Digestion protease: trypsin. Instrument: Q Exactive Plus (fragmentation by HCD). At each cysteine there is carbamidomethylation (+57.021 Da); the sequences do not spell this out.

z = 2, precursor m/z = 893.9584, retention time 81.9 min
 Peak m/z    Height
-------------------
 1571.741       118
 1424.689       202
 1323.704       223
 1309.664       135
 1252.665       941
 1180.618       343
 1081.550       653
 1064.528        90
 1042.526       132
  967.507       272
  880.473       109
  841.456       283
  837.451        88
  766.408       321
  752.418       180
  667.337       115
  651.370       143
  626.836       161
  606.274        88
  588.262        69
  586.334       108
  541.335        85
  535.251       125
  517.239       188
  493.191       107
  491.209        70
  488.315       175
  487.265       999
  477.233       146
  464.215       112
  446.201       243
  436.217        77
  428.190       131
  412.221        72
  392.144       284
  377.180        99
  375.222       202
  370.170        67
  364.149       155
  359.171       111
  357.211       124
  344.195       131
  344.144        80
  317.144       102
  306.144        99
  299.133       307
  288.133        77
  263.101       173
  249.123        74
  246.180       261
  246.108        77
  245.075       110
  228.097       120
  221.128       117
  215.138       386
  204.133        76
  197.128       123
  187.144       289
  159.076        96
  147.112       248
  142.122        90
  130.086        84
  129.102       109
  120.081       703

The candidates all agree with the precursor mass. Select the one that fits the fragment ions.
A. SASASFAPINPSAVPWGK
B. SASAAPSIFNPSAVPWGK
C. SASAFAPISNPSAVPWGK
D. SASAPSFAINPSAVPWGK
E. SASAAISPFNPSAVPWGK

C.

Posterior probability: 99%
Peak annotations: [(120.081, "F immonium"), (129.102, "y1-H2O+"), (130.086, "y1-NH3+"), (147.112, "y1+"), (159.076, "b2+"), (197.128, "internal VP"), (204.133, "y2+"), (228.097, "b3-H2O+"), (246.108, "b3+"), (288.133, "internal SAF-H2O"), (299.133, "b4-H2O+"), (306.144, "internal SAF"), (317.144, "b4+"), (370.170, "internal NPSA"), (377.180, "internal ASAF"), (412.221, "internal PISN"), (436.217, "a5+"), (446.201, "b5-H2O+"), (464.215, "b5+"), (487.265, "y4+"), (517.239, "b6-H2O+"), (535.251, "b6+"), (586.334, "y5+"), (626.836, "y12++"), (841.456, "y8+"), (1042.526, "y10+"), (1252.665, "y12+"), (1323.704, "y13+")]
Probable co-eluting peptide: LTFDEVNSQTYLEVK, charge 2, m/z 893.45; its peaks: b2+ 215.138, y2+ 246.180, y3+ 375.222, b4+ 477.233, b5+ 606.274, y5+ 651.370, y6+ 752.418, y7+ 880.473, y8+ 967.507, y9+ 1081.550, y10+ 1180.618, y11+ 1309.664, y12+ 1424.689